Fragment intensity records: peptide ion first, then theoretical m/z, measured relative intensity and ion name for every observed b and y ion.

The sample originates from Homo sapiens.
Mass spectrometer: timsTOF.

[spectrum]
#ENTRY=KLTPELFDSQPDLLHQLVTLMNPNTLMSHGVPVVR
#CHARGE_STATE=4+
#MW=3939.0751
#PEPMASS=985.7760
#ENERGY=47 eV
ProductMz intensity assignment
-----------------------------
  285.168        94    b5(2+)
  343.234        65        b3
  470.309        65        y4
  547.811       100   y10(2+)
  626.398        36        y6
  703.882        47   y13(2+)
  829.482        34        b7
  850.489        70        y8
  867.957        84   b15(2+)
  931.986        97   b16(2+)
  944.509        41        b8
  983.024        78   y18(2+)
 1031.541        49        b9
 1039.566        78   y19(2+)
 1094.614        42       y10

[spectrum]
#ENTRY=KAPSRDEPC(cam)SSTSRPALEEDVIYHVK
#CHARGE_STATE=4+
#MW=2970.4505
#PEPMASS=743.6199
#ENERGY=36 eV
ProductMz intensity assignment
-----------------------------
  383.240        56        y3
  546.303        82        y4
  659.388        11        y5
  758.456        88        y6
  780.365        94   b14(2+)
  784.395        52        b7
  922.481        34   y16(2+)
  965.997        49   y17(2+)
 1002.525        53        y8
 1094.539        62   y19(2+)
 1157.042       100   b21(2+)
 1244.652        57       y10
 1315.689        35       y11

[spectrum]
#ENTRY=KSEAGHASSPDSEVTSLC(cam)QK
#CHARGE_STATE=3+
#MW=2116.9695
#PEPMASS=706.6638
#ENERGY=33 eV
ProductMz intensity assignment
-----------------------------
  275.171        67        y2
  435.202        41        y3
  476.728        75   b10(2+)
  534.241        73   b11(2+)
  548.286        70        y4
  610.294        78        b6
  632.298        60   y11(2+)
  635.318        69        y5
  642.279        73   b13(2+)
  675.814        43   y12(2+)
  681.331        45        b7
  691.813        55   b14(2+)
  736.366       100        y6
  835.434        57        y7
  855.396        50        b9
  952.448        53       b10
  964.477        26        y8
 1051.509        48        y9
 1154.507        24       b12
 1166.536        55       y10
 1263.589        58       y11
 1283.550        44       b13

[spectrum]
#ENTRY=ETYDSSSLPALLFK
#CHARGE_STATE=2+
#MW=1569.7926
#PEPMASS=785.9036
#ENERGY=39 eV
ProductMz intensity assignment
-----------------------------
  231.098        60        b2
  294.181        52        y2
  407.265        68        y3
  509.188        39        b4
  520.349        60        y4
  591.386        41        y5
  596.220        47        b5
  688.439       100        y6
  801.523        35        y7
  883.368        23        b8
  888.555        92        y8
  975.587        41        y9
 1051.458        47       b10
 1062.619        34       y10
 1177.646        59       y11
 1340.710        19       y12

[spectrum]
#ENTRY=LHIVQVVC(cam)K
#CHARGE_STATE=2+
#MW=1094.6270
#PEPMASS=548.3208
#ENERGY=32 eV
ProductMz intensity assignment
-----------------------------
  251.150        62        b2
  307.143        56        y2
  364.234        77        b3
  406.212        41        y3
  463.303        24        b4
  505.280        30        y4
  591.361        52        b5
  633.339        35        y5
  690.430        54        b6
  732.407       100        y6
  789.498        22        b7
  845.491        90        y7
  949.529         2        b8
  982.550         7        y8